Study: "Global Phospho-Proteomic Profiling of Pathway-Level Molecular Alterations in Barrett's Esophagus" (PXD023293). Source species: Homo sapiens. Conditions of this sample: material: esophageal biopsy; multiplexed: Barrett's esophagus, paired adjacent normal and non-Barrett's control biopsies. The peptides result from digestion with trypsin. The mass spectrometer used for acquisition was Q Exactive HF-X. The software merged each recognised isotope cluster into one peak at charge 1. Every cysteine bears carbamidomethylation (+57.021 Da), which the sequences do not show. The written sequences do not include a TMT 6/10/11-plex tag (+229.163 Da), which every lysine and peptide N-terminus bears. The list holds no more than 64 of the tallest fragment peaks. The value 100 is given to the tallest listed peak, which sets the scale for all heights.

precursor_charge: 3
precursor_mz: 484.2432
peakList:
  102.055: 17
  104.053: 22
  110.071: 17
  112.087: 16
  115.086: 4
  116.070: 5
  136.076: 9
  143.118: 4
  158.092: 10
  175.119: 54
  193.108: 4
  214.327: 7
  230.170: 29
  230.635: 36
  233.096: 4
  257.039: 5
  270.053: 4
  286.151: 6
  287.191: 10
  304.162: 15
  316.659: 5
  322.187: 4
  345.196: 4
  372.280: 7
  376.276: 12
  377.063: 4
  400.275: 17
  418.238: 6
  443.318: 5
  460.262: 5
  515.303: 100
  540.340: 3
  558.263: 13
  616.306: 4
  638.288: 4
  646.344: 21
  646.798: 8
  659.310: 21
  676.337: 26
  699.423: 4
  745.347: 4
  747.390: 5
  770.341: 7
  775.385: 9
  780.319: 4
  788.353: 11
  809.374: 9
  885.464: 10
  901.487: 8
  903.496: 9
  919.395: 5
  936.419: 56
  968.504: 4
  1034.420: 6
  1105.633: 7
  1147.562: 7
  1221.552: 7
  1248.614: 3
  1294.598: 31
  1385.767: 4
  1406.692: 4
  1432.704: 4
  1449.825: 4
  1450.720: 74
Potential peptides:
#1 GLDMETDRER, probability 0.99
Modifications: only the fixed ones; Formula: C55[13C]4H100N17[15N]O22S; Calculated mass: 1449.7085 Da; Precursor mass error: -0.5 ppm; Intensity explained: 71%; Bonds covered: 8 of 9; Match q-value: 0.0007; Source protein: Helicase MOV-10 (MOV10, Q9HCE1); Residues: 25-34; Taxon: Homo sapiens; Measured neutral mass: 1449.708 Da; Order taken from the database: T6-D7
What each peak is:
* 175.119 = y1
* 304.162 = y2
* 460.262 = y3
* 230.635 = y3++
* 676.337 = y5
* 936.419 = y7
* 287.191 = b1
* 400.275 = b2
* 515.303 = b3
* 646.344 = b4
* 775.385 = b5
* 1147.562 = b8
* 158.092 = y1-NH3
* 286.151 = y2-H2O
* 558.263 = y4-NH3
* 659.310 = y5-NH3
* 788.353 = y6-NH3
* 919.395 = y7-NH3
* 1034.420 = y8-NH3
* 372.280 = a2
* 747.390 = a5
* 1450.720 = parent
* 102.055 = imm(E)
* 104.053 = imm(M)
* 112.087 = imm(R-NH3)
* 230.170 = whole tag